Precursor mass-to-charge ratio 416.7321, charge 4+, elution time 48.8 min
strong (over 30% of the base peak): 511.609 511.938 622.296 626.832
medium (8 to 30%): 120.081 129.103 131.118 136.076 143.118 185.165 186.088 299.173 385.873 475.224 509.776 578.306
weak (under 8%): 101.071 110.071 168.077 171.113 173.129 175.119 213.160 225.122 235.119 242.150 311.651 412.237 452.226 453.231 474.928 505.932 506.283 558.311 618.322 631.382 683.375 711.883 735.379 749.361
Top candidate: IQGIPHLRPAEYNR
Chance of being right: 99%
Monoisotopic mass: 1662.8954 Da; Precursor error: +2.3 ppm; Bonds covered: 9 of 13; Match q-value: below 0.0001
Fragment ions: 175.12 [y1], 452.23 [y3], 749.36 [y6], 453.23 [y7^2], 509.78 [y8^2], 578.31 [y9^2], 385.87 [y9^3], 626.83 [y10^2], 683.38 [y11^2], 711.88 [y12^2], 474.93 [y12^3], 242.15 [b2], 299.17 [b3], 618.32 [y10-NH3^2], 225.12 [b2-NH3], 143.12 [internal GI-CO], 171.11 [internal GI], 186.09 [internal QG], 235.12 [internal PH], 101.07 [imm Q], 110.07 [imm H], 136.08 [imm Y]

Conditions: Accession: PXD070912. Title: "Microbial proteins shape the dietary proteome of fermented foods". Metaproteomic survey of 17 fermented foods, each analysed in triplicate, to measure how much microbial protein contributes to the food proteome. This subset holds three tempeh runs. Experimental condition: material: tempeh; extract: SDS lysate, S-Trap tryptic peptides. For digestion, trypsin was used. Acquired on Orbitrap Exploris 480 with HCD.